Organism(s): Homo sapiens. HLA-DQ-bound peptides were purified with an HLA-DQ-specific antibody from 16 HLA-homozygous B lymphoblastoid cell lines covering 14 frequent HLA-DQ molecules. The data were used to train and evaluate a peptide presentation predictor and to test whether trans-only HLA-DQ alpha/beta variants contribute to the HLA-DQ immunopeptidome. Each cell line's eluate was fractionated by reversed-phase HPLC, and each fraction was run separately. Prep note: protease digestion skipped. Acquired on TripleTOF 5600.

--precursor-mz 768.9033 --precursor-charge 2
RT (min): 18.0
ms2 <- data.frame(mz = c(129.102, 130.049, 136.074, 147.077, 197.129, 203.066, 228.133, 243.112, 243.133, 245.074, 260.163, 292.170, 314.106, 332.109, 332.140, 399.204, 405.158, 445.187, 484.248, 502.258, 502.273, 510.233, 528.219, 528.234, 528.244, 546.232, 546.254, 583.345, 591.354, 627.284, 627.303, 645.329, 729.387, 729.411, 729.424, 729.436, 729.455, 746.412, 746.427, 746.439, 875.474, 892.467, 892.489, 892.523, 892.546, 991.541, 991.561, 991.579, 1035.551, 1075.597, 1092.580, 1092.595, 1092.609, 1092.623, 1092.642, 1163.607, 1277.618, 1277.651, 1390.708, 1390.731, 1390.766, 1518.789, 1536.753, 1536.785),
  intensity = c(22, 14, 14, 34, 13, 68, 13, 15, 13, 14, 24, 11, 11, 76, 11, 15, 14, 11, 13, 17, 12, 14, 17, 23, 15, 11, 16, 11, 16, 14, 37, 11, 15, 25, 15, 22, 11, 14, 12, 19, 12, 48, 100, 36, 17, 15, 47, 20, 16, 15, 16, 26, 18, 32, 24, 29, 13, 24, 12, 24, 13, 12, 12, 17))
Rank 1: SDELTVYKVQNLQ
Chance of being right: 99%
Other candidates: n/a
Modifications: none | Chemical formula: C67H109N17O24 | Calculated mass: 1535.7831 Da | Backbone bonds with an ion: 10 of 12 | Protein: Sortilin-related receptor (SORL1, Q92673) | Protein's organism: Homo sapiens | Stretches of unproven order: S1-D2, K8-V9
Peak identities: 147.077 y1 +Q | 260.163 y2 +L | 502.258 y4 +QN | 729.424 y6 +KV | 892.489 y7 +Y | 991.561 y8 +V | 1092.609 y9 +T | 203.066 b2 +SD | 332.109 b3 +E | 445.187 b4 +L | 546.232 b5 +T | 645.329 b6 +V | 1035.551 b9 +YKV | 1163.607 b10 +Q | 1277.651 b11 +N | 1390.731 b12 +L | 130.049 y1-NH3 | 243.133 y2-NH3 | 484.248 y4-H2O | 875.474 y7-NH3 | 1075.597 y9-NH3 | 314.106 b3-H2O | 528.234 b5-H2O | 627.303 b6-H2O | 1536.785 p | 228.133 int. VQ | 243.112 int. QN | 245.074 int. DE | 292.170 int. YK | 136.074 imm(Y)